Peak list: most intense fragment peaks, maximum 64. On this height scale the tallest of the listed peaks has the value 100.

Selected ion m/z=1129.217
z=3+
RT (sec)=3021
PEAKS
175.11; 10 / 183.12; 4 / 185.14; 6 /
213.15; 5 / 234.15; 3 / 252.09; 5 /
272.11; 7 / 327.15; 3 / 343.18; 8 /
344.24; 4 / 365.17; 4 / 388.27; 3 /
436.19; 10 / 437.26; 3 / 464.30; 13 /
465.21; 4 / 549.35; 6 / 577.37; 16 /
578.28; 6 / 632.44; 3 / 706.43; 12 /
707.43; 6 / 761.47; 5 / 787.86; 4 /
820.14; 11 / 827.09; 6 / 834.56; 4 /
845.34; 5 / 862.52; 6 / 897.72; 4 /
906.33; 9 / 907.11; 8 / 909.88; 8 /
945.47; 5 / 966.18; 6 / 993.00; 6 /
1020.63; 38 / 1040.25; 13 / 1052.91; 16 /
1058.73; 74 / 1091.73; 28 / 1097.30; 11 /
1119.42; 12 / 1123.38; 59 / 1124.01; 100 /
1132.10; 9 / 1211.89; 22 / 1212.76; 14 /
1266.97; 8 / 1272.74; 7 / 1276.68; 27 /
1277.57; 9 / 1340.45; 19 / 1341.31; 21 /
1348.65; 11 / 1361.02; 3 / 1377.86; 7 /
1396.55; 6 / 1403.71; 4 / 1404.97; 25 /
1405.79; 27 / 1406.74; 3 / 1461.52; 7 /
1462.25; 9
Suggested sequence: IVNHLEKESQ(deam)EFLRSPEAEEEEEQVMVR
Estimated confidence: 40%
Lower-ranked matches: IVNHLEKESQEFLRSPEAEEEEEQVMVR via the M+1 peak - 15%
Precursor neutral mass: 3384.629 Da
Peak annotations (best match):
y1	175.11
a2	185.14
b2	213.15
b3	327.15
y3-NH3	388.27
b4	464.30
b4 isotope	465.21
a5	549.35
b5	577.37
b5 isotope	578.28
y5	632.44
b6	706.43
b6 isotope	707.43
y6	761.47
y13++	787.86
b7	834.56
b15++	906.33
y15++	909.88
b8-H2O	945.47
y16++	966.18
y25+++	1020.63
y26+++	1058.73
y27+++	1091.73
b19++	1119.42
precursor-H2O+++	1123.38
y20++	1211.89
y21++	1276.68
y10	1277.57
y22++	1340.45
y11	1348.65
b23++	1377.86
y23++	1404.97

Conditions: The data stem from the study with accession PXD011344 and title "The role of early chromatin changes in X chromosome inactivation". The sample was taken from Mus musculus. Sample conditions: strain: TX1072 female embryonic stem cell line or derived clone; material: embryonic stem cell nuclear extract; extract: anti-FLAG immunoprecipitation, on-bead digest. Proteolytic enzyme: trypsin. Spectra were recorded on Orbitrap Fusion using HCD fragmentation. Fragment m/z values are accurate only to about 0.5.